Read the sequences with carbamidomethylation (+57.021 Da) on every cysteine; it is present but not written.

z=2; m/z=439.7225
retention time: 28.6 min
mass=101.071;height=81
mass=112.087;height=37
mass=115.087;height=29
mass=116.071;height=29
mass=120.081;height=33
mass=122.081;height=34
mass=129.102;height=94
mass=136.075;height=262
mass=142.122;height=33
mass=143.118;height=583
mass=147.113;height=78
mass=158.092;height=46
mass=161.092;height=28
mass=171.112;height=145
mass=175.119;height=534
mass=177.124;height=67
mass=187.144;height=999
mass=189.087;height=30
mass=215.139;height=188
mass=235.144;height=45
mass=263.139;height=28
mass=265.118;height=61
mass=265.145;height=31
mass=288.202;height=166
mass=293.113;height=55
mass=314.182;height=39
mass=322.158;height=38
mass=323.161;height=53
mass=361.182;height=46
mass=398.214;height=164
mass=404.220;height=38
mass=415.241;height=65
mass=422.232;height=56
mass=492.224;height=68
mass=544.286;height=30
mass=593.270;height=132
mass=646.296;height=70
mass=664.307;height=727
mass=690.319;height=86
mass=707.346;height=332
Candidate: TIATMADR (secure)
Mods: none | Chemical formula: C35H63N11O13S | Monoisotopic mass: 877.4328 Da | Share of listed intensity explained: 50% | Source protein: TFIIB-type domain-containing protein (AXG93_2782s1150, A0A176WSE5) | Protein positions: 110-117 | Protein's organism: Marchantia polymorpha | Residues whose order the peaks leave open: T1-I2, A6-D7
Fragment annotation:
imm(R-17)	112.087
y1-17	158.092
y1	175.119
a2	187.144
b2	215.139
y3	361.182
y4	492.224
y5	593.270
y6-18	646.296
y6	664.307

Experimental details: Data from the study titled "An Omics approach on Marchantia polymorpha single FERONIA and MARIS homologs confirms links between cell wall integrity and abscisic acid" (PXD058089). The sample comes from Marchantia polymorpha. Sample details: run type: fraction series; material: thallus with rhizoids; pooled conditions: Tak-1, Tak-2, Mpfer-1, Mpmri-1; extract: strong cation exchange fractionation; fraction: SCX fraction 6. Proteins were proteolysed with trypsin. Instrument: Q Exactive Plus, HCD.